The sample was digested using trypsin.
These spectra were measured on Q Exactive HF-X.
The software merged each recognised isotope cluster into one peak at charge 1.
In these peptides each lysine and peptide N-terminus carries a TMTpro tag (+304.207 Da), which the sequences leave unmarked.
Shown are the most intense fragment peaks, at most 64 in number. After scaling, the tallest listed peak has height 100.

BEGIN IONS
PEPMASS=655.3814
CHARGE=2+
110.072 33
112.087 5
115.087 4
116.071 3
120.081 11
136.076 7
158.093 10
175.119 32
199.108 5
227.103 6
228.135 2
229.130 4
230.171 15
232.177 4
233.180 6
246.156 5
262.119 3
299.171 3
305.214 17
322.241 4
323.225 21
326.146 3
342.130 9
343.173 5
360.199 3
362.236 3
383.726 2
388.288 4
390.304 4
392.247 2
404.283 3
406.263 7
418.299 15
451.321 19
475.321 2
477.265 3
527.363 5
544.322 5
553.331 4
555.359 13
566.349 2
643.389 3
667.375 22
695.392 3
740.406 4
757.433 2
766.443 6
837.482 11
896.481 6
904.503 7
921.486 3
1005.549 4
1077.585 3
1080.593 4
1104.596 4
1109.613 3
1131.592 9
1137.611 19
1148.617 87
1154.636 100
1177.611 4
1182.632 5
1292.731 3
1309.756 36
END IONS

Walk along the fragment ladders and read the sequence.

For the precursor at m/z 655.3814 in charge state 2+, the neutral mass is 1308.748 Da.

y series, reading in from the C-terminus, initial value water plus a proton (19.018):
y1 175.119: +156.101 = R
y2 246.156: +71.037 = A
y3 360.199: +114.043 = N
y5 544.322: +184.123 = possibly A + L/I (order not shown)
y6 643.389: +99.067 = V
y7 757.433: +114.044 = N
y8 904.503: +147.070 = F
MH+ - last y ion: 405.25 = T with the terminal +304.21

The b-ion series, read from the N-terminus, with a start of 1.007 (one proton):
b1 406.263: +405.256 = T with the terminal +304.21
b2 553.331: +147.068 = F
b3 667.375: +114.044 = N
b4 766.443: +99.068 = V
b5 837.482: +71.039 = A

Across the two ladders, b 837.482 to the complement of y 360.199: 113.08 = L/I

For the matched peptide, TFNVALNAR, the calculated mass is 1308.747 Da. Note that the steps do not separate L from I.

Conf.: 99%
Marked peaks:
m/z 1309.756: p
m/z 175.119: y1
m/z 667.375: b3
m/z 305.214: whole tag
m/z 837.482: b5
m/z 120.081: imm. F
m/z 158.093: y1-NH3
m/z 406.263: b1
m/z 904.503: y8
m/z 766.443: b4
m/z 343.173: y3-NH3
m/z 112.087: imm. R-NH3
m/z 246.156: y2
m/z 544.322: y5
m/z 553.331: b2
m/z 229.130: y2-NH3
m/z 740.406: y7-NH3
m/z 643.389: y6
m/z 299.171: int ALN
m/z 360.199: y3
m/z 757.433: y7